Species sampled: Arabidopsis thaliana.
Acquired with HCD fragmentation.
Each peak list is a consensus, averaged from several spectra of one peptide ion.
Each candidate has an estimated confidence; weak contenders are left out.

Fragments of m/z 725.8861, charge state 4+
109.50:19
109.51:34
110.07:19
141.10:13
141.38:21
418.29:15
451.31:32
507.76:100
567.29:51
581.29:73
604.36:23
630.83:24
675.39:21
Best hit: (itraq8)-IADAHSDFVMGFISVNPASWK(itraq8) [0.90]
Modifications: an iTRAQ 8-plex tag on the N-terminus and an iTRAQ 8-plex tag on K21 | Formula: C119[13C]14H202N32[15N]2O36S | Monoisotopic mass: 2899.5152 Da | Bond coverage: 7 of 20 | Order not shown by the fragments: A2-D3, H5-D7, M10-W20
Peak identities:
109.50:19 "n/a"
109.51:34 "n/a"
110.07:19 "imm. H"
141.10:13 "n/a"
141.38:21 "n/a"
418.29:15 "b(1)"
451.31:32 "y(1)"
507.76:100 "b(7)^2"
567.29:51 "n/a"
581.29:73 "b(8)^2"
604.36:23 "b(3)"
630.83:24 "b(9)^2"
675.39:21 "b(4)"